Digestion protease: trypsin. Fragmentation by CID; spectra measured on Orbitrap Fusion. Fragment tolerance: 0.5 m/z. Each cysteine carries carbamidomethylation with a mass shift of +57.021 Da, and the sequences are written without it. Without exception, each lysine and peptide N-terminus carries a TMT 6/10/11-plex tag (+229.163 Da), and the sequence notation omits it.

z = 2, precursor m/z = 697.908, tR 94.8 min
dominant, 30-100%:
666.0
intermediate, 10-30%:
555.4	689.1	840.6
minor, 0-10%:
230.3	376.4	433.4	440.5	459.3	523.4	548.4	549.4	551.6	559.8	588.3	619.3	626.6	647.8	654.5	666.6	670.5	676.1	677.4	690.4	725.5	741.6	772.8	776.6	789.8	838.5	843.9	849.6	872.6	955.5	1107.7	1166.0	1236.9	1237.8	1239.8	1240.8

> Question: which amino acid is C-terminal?
Lysine (K)

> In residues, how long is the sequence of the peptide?
Its length is 8 residues.

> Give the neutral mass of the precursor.
Multiplying (m/z − 1.00728) by 2 gives a neutral mass of 1393.801 Da.

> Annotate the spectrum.
y1 376.4 | y2 523.4 | y3 670.5 | y4 741.6 | y5 840.6 | y6 955.5 | b2 440.5 | b3 555.4 | b4 654.5 | b5 725.5 | b6 872.6 | precursor-H2O++ 689.1

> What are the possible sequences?
PLDVAFM[Oxidation]K
Assignment confidence: near certain
Runners-up: none

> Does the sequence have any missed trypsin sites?
Zero.

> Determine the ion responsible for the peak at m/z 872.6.
m/z 872.6 = b6; the first 6 residues (PLDVAF), charge 1+.